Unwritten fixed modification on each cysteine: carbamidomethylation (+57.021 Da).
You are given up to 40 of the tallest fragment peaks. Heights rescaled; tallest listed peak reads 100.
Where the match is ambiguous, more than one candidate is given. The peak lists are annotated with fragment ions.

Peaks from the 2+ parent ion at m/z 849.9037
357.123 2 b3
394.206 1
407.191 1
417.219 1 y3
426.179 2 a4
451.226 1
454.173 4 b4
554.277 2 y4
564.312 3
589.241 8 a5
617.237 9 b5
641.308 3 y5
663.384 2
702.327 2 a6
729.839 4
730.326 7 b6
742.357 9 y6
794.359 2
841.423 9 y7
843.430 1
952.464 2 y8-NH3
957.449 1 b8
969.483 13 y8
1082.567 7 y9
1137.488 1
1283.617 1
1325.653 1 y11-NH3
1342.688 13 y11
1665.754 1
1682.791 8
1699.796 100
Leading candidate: [-17.0265]-QMNPYIQVTSHQNR
Assignment confidence: confident
Also possible: nothing close
Modifications: cyclisation to pyroglutamate on the N-terminus
Elemental formula: C72H111N23O23S
Bond coverage: 9 of 13
Protein's organism: Mus musculus
Residues the ladder does not order: Q1-N3, Q12-R14

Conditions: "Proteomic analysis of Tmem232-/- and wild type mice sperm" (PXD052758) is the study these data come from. Material from Mus musculus was analysed. The study asks how loss of the transmembrane protein TMEM232 causes immotile, malformed sperm and male infertility in mice. Sperm from caudal epididymides of three Tmem232 knockout and three wild-type adult mice were compared by TMT-labelled quantitative proteomics. Protein digestion was performed with trypsin. Which instrument? timsTOF Pro. Charge deconvolution was applied to those fragments whose charge was readable.